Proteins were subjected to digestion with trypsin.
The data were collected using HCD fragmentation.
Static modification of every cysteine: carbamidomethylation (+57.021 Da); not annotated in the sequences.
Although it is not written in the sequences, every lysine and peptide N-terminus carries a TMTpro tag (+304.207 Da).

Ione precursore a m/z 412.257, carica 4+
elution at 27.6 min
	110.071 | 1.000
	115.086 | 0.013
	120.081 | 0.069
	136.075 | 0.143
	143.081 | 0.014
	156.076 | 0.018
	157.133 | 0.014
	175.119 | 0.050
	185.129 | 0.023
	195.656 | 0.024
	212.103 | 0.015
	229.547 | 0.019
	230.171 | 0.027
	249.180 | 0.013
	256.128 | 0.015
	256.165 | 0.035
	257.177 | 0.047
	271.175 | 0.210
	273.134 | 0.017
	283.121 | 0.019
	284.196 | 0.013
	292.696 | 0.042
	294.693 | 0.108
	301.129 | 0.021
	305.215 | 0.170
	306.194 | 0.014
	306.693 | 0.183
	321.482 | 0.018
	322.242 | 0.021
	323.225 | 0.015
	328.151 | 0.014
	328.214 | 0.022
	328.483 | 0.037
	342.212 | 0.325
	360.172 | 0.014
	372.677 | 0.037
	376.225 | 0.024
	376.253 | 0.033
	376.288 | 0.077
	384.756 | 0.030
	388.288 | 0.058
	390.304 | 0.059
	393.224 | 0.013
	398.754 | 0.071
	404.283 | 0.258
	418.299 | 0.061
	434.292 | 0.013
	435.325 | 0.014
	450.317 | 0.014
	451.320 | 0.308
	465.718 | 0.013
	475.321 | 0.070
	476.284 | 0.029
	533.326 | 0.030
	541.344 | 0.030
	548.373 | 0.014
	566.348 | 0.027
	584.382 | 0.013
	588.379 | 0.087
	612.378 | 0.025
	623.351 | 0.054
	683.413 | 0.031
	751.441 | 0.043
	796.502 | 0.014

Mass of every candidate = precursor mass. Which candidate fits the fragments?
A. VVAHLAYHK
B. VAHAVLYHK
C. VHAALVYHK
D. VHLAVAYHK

Candidate C. Matched b and y ions per candidate: 6 for A, 11 for B, 14 for C and 8 for D.

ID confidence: 99%
Peak labels:
110.07  imm. H
342.21  b4(2+)
451.32  y1
404.28  b1
271.18  b2(2+)
306.69  b3(2+)
305.22  cleaved tag
136.08  imm. Y
294.69  y2(2+)
588.38  y2
376.29  a1
398.75  b5(2+)
751.44  y3
256.17  internal AAL
683.41  b4
541.34  b2
612.38  b3
376.23  y3(2+)
185.13  internal AL
301.13  internal YH
273.13  internal YH-CO
157.13  internal AL-CO
143.08  internal AA
796.50  b5
584.38  a3
393.22  internal HAAL
115.09  internal AA-CO
284.20  internal ALV
434.29  y1-NH3